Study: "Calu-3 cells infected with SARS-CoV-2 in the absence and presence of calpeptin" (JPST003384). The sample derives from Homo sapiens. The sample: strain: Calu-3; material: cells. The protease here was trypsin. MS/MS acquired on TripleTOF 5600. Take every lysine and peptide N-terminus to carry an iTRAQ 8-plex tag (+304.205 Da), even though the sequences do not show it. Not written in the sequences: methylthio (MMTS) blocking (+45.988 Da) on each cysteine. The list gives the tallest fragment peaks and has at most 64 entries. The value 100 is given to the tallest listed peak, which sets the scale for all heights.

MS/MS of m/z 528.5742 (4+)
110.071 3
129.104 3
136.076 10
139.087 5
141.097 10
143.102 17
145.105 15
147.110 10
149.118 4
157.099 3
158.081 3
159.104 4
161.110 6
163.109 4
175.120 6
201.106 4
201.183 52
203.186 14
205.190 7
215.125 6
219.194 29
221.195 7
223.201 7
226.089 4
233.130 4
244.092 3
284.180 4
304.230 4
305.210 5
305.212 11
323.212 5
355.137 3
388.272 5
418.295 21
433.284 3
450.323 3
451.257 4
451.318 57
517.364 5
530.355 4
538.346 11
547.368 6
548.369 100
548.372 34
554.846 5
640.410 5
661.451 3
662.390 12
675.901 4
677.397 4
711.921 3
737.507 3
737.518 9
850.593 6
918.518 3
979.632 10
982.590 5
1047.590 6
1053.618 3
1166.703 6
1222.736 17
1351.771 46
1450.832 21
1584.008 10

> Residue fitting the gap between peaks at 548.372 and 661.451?
Difference 113.079, in line with leucine or isoleucine (L/I) (residue mass 113.084).

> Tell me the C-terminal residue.
Lysine, i.e. K.

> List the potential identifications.
- KLEENEVIPK 0.99

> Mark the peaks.
451.318 [y1+] | 548.372 [y2+] | 661.451 [y3+] | 737.518 [b1+] | 850.593 [b2+] | 979.632 [b3+] | 554.846 [b4++] | 1222.736 [b5+] | 1351.771 [b6+] | 1450.832 [b7+] | 305.212 [whole tag]

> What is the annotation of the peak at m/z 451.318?
m/z 451.318, ion y1+, the last residue (K), charge 1+.

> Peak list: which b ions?
b1, b2, b3, b4, b5, b6 and b7.